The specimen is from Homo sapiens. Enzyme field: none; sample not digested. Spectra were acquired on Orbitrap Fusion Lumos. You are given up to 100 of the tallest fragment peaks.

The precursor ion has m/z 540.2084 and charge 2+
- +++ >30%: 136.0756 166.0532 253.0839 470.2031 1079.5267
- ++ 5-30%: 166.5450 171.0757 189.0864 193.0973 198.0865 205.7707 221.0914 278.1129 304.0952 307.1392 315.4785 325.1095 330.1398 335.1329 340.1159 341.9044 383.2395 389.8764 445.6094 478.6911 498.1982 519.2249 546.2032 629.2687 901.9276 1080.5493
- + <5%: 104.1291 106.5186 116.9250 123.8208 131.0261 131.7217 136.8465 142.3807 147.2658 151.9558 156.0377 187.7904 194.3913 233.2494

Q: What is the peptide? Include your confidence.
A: YGGGYGGQSSM(ox), probability 0.99

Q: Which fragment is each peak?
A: 136.0756 -> imm(Y); 166.0532 -> y1; 189.0864 -> y2-CH4SO; 193.0973 -> a2; 221.0914 -> b2; 253.0839 -> y2; 278.1129 -> b3; 307.1392 -> a4; 330.1398 -> internal GGQS; 335.1329 -> b4; 340.1159 -> y3; 470.2031 -> a5; 498.1982 -> b5

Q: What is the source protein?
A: Heterogeneous nuclear ribonucleoprotein H (HNRNPH1, P31943), residues 420 to 430; number of other genes with the same peptide: 1.

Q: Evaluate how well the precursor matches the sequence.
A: Compared with the calculated m/z (540.2086), the error amounts to -0.3 ppm.

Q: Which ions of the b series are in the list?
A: b2, b3, b4 and b5.

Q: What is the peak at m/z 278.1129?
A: Ion: b3. m/z: 278.1129. Corresponds to the first 3 residues (YGG), charge 1+.